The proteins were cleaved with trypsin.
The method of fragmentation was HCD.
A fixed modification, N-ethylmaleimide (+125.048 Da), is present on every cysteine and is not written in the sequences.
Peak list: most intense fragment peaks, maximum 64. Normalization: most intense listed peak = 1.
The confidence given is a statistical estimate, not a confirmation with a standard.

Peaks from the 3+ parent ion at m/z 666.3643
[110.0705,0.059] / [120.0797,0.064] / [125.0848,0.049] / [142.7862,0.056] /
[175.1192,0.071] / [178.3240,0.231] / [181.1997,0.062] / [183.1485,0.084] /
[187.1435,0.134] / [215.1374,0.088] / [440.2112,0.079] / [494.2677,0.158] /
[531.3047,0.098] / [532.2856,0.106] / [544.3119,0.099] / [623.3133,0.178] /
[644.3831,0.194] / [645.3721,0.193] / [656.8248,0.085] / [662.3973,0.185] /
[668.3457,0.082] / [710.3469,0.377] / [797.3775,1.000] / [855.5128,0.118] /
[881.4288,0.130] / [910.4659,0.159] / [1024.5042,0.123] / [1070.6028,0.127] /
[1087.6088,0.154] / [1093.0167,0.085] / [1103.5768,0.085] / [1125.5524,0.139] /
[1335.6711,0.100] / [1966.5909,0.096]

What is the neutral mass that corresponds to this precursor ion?
In daltons, 1996.071, from (m/z − 1.00728) × 3.

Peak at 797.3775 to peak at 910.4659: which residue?
Subtraction gives 113.0884, which matches the residue mass of leucine or isoleucine (L/I) (113.0841).

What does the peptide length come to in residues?
Residues: 18.

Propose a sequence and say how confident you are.
QLLGHIPITNISSEFTAR
How sure: 0.99

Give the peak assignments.
  175.1192 y1
  494.2677 y4
  623.3133 y5
  710.3469 y6
  797.3775 y7
  910.4659 y8
  1024.5042 y9
  1125.5524 y10
  1335.6711 y12
  668.3457 y12(2+)
  662.3973 b6
  1087.6088 b10
  544.3119 b10(2+)
  644.3831 b12(2+)
  531.3047 b5-H2O
  532.2856 b5-NH3
  645.3721 b6-NH3
  855.5128 b8-NH3
  1070.6028 b10-NH3
  187.1435 internal IT-CO
  215.1374 internal IT
  110.0705 H immonium
  120.0797 F immonium

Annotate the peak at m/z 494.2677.
Identity of m/z 494.2677: y4 - the last 4 residues (FTAR), charge 1+.

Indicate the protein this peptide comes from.
RHTO0S08e07074g1_1 (RHTO0S_08e07074g, A0A061B1P7, Rhodotorula toruloides), residues 186 to 203; it is shared, with other genes numbering 2.